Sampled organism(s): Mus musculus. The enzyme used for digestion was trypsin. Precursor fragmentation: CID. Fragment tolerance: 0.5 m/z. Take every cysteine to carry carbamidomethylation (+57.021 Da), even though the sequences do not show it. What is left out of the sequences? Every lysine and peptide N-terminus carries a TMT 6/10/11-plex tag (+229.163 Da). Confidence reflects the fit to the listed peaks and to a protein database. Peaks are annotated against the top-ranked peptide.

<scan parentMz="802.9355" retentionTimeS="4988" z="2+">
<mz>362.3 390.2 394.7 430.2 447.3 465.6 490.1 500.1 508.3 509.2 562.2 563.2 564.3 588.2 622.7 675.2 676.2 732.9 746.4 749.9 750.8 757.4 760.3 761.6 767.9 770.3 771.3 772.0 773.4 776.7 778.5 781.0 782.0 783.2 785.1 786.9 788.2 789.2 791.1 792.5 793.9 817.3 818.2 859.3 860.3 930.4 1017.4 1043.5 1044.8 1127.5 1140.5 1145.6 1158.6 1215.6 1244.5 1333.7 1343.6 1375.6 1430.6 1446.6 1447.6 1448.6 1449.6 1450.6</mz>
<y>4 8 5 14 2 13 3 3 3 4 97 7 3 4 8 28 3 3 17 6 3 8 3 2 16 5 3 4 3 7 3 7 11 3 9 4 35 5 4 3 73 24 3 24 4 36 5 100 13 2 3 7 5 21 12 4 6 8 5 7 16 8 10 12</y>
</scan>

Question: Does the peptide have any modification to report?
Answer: The answer is no.

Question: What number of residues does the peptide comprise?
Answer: 13 residues in total.

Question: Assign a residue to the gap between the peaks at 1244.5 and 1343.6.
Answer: The residue matching the gap of 99.1 is valine (V), residue mass 99.1.

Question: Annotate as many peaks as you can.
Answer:
ion	m/z
y5	588.2
y7 +AS	746.4
y8 +A	817.3
y9 +L	930.4
y9(2+)	465.6
y10 +L	1043.5
y11 +D	1158.6
y12 +G	1215.6
b1 +C	390.2
b3 +GD	562.2
b5 +LL	788.2
b6 +A	859.3
b8 +AS	1017.4
b9 +Q	1145.6
b10 +V	1244.5
b11 +V	1343.6
b12 +S	1430.6
y11-H2O	1140.5
b5-H2O	770.3
b9-H2O	1127.5
a1	362.3
a5	760.3
b4 or y6	675.2
p-H2O(2+)	793.9
b3 isotope	563.2
b5-H2O isotope	771.3
b5 isotope	789.2
y8 isotope	818.2
b6 isotope	860.3

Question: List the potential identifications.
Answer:
  CGDLLAASQVVSR (confidence 0.99)